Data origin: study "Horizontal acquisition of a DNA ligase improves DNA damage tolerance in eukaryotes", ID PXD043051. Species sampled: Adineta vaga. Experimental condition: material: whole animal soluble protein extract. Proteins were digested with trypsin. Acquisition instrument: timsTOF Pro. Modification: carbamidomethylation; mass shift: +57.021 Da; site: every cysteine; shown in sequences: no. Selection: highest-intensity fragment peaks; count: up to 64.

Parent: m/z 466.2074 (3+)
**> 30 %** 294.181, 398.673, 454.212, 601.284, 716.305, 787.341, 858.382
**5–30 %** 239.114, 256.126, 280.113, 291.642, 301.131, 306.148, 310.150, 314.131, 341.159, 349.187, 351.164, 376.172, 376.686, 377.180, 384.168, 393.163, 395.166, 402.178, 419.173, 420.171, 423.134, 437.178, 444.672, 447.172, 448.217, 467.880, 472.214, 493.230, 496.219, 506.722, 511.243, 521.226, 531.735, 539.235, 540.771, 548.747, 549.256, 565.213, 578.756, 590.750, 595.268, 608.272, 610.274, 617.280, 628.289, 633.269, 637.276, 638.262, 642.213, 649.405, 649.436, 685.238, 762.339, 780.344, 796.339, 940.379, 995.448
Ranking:
#1 YHTHAADFCFK - high, 99%
Modified residues: only the fixed ones | Elemental formula: C64H85N17O17S | Theoretical neutral mass: 1395.6030 Da | Precursor error: -1.9 ppm | Bonds covered: 9 of 10 | Observed mass: 1395.600 Da | Residues the ladder does not order: F10-K11
Ion assignments:
294.181	y(2)
454.212	y(3)
601.284	y(4)
716.305	y(5)
787.341	y(6)
858.382	y(7)
995.448	y(8)
548.747	y(9)^2
617.280	y(10)^2
301.131	b(2)
402.178	b(3)
539.235	b(4)
610.274	b(5)
341.159	b(6)^2
796.339	b(7)
398.673	b(7)^2
472.214	b(8)^2
437.178	y(3)-NH3
608.272	y(10)-H2O^2
384.168	b(3)-H2O
521.226	b(4)-H2O
511.243	a(4)
239.114	internal HT
310.150	internal THA
376.172	internal HTH
395.166	internal HAAD
423.134	internal DFC